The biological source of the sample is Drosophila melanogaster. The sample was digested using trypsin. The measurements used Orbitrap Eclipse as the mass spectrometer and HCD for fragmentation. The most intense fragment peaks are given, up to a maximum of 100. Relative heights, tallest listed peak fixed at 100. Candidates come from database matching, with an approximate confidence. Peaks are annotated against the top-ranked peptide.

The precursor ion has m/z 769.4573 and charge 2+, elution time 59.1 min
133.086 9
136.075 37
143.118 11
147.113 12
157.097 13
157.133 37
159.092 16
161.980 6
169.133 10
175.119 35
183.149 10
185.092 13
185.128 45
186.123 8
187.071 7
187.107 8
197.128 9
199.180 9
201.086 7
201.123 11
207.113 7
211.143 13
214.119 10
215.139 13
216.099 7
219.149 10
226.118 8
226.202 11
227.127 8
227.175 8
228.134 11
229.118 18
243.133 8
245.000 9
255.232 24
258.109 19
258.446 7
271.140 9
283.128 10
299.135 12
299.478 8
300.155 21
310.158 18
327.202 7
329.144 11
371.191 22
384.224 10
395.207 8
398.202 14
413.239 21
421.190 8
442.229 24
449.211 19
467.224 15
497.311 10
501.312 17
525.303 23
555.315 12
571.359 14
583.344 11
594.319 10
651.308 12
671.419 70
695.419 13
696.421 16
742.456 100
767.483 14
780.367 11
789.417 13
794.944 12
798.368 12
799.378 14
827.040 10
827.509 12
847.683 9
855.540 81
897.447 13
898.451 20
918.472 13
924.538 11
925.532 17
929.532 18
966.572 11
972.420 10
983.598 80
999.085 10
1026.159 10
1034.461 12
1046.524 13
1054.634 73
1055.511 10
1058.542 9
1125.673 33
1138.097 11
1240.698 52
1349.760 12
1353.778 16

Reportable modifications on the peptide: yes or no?
No, there is none to report.

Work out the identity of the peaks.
{"742.456": "y7", "855.540": "y8", "983.598": "y9", "1054.634": "y10", "671.419": "y6", "1240.698": "y12", "185.128": "b2", "157.133": "a2", "175.119": "y1", "1125.673": "y11", "371.191": "int(LDAA)", "413.239": "b4", "300.155": "int(LDA)", "258.109": "int(DAA)", "229.118": "int(LD)", "501.312": "y4", "1353.778": "y13", "555.315": "b6", "966.572": "y9-NH3", "201.123": "int(LD-CO)", "228.134": "int(LN)", "384.224": "int(AAQI)", "214.119": "int(NV)", "199.180": "int(LL-CO)", "271.140": "int(AAQ)", "227.175": "int(LL)", "186.123": "int(NV-CO)", "327.202": "int(LNV)", "187.071": "int(DA)"}

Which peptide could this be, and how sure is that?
{"ALLDAAQIAGLNVLR": "99%"}

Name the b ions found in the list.
b2, b4 and b6.